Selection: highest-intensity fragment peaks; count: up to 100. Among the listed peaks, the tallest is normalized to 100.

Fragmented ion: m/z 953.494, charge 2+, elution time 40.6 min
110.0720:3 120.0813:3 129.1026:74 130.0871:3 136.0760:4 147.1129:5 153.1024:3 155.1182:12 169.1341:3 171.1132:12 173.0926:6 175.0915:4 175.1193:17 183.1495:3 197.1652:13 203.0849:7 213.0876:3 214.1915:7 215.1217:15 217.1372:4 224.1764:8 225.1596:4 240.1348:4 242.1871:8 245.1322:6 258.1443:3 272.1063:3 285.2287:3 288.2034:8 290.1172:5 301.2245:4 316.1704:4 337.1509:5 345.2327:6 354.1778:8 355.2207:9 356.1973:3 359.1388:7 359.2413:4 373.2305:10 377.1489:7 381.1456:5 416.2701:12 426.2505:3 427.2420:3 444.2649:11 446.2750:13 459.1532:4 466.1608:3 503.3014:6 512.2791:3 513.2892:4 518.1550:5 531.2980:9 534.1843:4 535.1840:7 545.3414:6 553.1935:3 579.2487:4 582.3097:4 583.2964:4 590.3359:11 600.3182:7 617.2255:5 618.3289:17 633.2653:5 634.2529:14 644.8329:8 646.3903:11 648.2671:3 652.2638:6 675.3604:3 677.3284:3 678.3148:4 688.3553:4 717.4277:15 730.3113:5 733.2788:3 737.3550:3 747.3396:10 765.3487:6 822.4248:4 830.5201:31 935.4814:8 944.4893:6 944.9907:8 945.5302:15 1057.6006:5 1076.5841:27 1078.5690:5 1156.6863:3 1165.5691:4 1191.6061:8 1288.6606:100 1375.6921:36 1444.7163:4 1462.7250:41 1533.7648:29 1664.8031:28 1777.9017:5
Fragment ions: 175.1193 (y1 +R); 288.2034 (y2 +L); 359.2413 (y3 +A); 446.2750 (y4 +S); 545.3414 (y5 +V); 646.3903 (y6 +T); 717.4277 (y7 +A); 830.5201 (y8 +L); 1076.5841 (y10 +MD); 1191.6061 (y11 +D); 1288.6606 (y12 +P); 644.8329 (y12^2); 1375.6921 (y13 +S); 688.3553 (y13^2); 1462.7250 (y14 +S); 1533.7648 (y15 +A); 1664.8031 (y16 +M); 1777.9017 (y17 +I); 242.1871 (b2 +KI); 373.2305 (b3 +M); 444.2649 (b4 +A); 531.2980 (b5 +S); 618.3289 (b6 +S); 1444.7163 (y14-H2O); 224.1764 (b2-H2O); 225.1596 (b2-NH3); 355.2207 (b3-H2O); 356.1973 (b3-NH3); 426.2505 (b4-H2O); 427.2420 (b4-NH3); 513.2892 (b5-H2O); 600.3182 (b6-H2O); 214.1915 (a2); 345.2327 (a3); 416.2701 (a4); 503.3014 (a5); 590.3359 (a6); 944.4893 (prec-H2O^2); 944.9907 (prec-NH3^2); 173.0926 (AT internal); 175.0915 (MA-CO internal); 203.0849 (MA internal); 213.0876 (PD internal); 217.1372 (IM-CO internal); 240.1348 (VSA-H2O internal); 245.1322 (IM internal); 258.1443 (VSA internal); 272.1063 (MAS-H2O internal); 290.1172 (MAS internal); 316.1704 (IMA internal); 377.1489 (MASS internal); 459.1532 (PDMD internal)
Top candidate: KIMASSPDMDLATVSALR
Confidence: very strong, 99%
Modifications: none; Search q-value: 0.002; Protein: Pyrroline-5-carboxylate reductase 1, mitochondrial (PYCR1, P32322); Organism: Homo sapiens; Measured neutral mass: 1904.973 Da

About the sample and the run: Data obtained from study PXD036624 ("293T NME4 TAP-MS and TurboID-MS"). Sample origin: Homo sapiens. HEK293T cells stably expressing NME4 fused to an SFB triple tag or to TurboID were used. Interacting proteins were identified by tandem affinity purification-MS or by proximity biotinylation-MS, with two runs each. Recorded for this sample: strain: HEK293T; material: cells; treatment: bait: NME4. Proteolytic enzyme: trypsin. Acquisition details: instrument Q Exactive HF, fragmentation HCD.